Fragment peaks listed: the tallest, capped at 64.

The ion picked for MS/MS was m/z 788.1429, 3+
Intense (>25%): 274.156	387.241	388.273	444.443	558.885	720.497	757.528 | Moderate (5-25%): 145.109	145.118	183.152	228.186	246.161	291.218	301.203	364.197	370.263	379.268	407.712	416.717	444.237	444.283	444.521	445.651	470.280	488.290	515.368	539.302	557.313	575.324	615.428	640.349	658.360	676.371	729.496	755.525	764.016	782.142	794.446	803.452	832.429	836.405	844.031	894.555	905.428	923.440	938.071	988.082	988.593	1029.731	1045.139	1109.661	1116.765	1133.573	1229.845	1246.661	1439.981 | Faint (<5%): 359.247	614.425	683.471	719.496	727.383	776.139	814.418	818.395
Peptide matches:
1) [iTRAQ4plex]-ELTSTC[Carbamidomethyl]SPIISK[iTRAQ4plex]PK[iTRAQ4plex]PK[iTRAQ4plex], probability 90%
PTMs: an iTRAQ 4-plex tag on the N-terminus, carbamidomethylation on C6, an iTRAQ 4-plex tag on K12, an iTRAQ 4-plex tag on K14 and an iTRAQ 4-plex tag on K16
Calculated monoisotopic mass: 2361.3789 Da
Precursor mass error: +11.8 ppm
Matched intensity: 76%
Assignments: 291.218: y1, 388.273: y2, 757.528: y4, 379.268: y4++, 1029.731: y5, 515.368: y5++, 1116.765: y6, 558.885: y6++, 1229.845: y7, 615.428: y7++, 1439.981: y9, 720.497: y9++, 764.016: y10++, 844.031: y11++, 894.555: y12++, 938.071: y13++, 988.593: y14++, 1045.139: y15++, 274.156: b1, 387.241: b2, 488.290: b3, 575.324: b4, 676.371: b5, 836.405: b6, 923.440: b7, 1133.573: b9, 1246.661: b10, 803.452: b12++, 988.082: b14++, 370.263: y2-H2O, 470.280: b3-H2O, 557.313: b4-H2O, 658.360: b5-H2O, 818.395: b6-H2O, 905.428: b7-H2O, 794.446: b12-H2O++, 246.161: a1, 359.247: a2, 782.142: parent-H2O+++, 683.471: PIISK[iTRAQ4plex] internal, 729.496: SK[iTRAQ4plex]PK[iTRAQ4plex] internal

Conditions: The sample was prepared from Homo sapiens. Recorded for this sample: strain: HCT116; material: cells; health: colorectal cancer; itraq mix: metastatic clone (116, 117) vs non-metastatic parent clone (114, 115). Proteins were proteolysed with trypsin. Data were collected on LTQ Orbitrap Velos.